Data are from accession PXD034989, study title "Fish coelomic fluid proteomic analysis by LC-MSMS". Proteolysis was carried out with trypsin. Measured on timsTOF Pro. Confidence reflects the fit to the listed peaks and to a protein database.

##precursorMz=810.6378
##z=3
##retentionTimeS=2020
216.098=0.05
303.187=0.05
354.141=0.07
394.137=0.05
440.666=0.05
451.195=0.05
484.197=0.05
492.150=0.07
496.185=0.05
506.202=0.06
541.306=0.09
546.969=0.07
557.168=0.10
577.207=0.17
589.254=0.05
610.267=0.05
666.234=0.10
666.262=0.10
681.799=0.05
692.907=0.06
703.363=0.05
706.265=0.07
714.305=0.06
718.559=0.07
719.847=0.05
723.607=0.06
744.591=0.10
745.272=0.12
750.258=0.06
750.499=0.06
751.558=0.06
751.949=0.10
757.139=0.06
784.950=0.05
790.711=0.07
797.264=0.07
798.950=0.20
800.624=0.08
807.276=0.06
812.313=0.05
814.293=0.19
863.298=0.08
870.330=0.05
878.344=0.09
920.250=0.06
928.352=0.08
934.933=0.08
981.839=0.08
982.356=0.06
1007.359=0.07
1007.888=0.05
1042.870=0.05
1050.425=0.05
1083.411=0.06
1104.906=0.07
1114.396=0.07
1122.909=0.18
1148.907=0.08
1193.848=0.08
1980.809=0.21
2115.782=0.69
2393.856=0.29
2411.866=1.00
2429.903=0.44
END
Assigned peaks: 451.195 [y4+], 577.207 [b4+], 870.330 [y14++], 981.839 [b15-NH3++], 1007.359 [y16++], 1104.906 [b17-H2O++], 2429.903 [parent+]
Likeliest peptide: WETC[Carbamidomethyl]NIQNC[Carbamidomethyl]SEEC[Carbamidomethyl]MHC[Carbamidomethyl]SGK (low)
Measured neutral mass: 2428.892 Da